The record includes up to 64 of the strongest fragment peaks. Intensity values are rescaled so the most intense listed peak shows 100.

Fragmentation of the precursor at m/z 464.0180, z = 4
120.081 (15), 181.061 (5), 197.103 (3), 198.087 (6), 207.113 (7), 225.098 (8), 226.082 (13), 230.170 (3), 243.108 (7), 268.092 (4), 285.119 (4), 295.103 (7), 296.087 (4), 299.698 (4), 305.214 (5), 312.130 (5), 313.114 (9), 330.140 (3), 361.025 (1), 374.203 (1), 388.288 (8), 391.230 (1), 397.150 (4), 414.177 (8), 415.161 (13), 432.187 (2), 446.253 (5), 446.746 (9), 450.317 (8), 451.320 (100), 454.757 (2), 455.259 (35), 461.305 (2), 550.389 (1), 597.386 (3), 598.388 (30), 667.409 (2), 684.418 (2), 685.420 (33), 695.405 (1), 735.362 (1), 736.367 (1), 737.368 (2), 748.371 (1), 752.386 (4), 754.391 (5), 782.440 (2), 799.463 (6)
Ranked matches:
1) (tmtpro)-ALEEAGAEVEVK(tmtpro)	0.60
2) something unlisted	0.40
Measured neutral mass: 1852.043 Da
Matched peaks:
* 451.32 = y1+
* 550.39 = y2+
* 305.21 = whole tag

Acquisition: Protease used: trypsin. Spectrometer: Orbitrap Fusion Lumos.